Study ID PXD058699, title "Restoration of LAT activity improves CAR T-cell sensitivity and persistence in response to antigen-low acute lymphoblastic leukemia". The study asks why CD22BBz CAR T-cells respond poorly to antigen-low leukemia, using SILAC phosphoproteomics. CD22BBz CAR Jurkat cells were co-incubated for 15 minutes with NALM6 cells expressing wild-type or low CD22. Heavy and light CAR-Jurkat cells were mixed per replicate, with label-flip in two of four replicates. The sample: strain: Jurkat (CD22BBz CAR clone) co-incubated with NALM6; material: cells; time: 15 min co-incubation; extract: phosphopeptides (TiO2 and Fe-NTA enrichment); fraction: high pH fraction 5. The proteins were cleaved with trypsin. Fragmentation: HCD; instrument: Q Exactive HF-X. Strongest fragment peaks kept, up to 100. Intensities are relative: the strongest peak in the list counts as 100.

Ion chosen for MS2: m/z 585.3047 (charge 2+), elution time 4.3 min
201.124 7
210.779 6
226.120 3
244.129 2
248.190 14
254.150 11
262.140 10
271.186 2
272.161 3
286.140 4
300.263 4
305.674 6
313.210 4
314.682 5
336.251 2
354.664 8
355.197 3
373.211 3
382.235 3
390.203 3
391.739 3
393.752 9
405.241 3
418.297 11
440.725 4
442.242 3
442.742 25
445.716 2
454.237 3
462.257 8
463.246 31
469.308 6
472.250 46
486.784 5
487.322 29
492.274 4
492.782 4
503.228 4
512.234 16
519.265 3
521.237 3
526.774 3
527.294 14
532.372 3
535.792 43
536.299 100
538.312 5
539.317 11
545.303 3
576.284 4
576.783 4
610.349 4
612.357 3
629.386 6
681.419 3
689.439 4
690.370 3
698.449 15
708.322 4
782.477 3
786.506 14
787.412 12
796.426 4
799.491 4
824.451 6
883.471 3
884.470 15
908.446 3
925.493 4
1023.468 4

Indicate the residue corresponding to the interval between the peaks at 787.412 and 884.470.
Gap 97.058: proline (P), residue mass 97.053.

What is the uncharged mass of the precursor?
The m/z less the proton mass (1.00728), all multiplied by 2, is 1168.595 Da.

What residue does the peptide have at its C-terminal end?
K (lysine).

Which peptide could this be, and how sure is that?
  GEVPPK[+4.0251]ET[+79.9663]PK[+4.0251] (high, 99%)

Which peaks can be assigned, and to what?
y2+ 248.190 | b3+ 286.140 | y7-H3PO4++ 393.752 | y7++ 442.742 | y8++ 492.274 | precursor-NH3++ 576.783 | b6+ 612.357 | y6-H3PO4+ 689.439 | y5+ 690.370 | y7-H3PO4+ 786.506 | y6+ 787.412 | b8-H3PO4+ 824.451 | y7+ 884.470

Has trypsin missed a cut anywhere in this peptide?
Zero.

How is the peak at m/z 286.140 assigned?
The signal at m/z 286.140 is annotated b3+: the first 3 residues (GEV), charge 1+.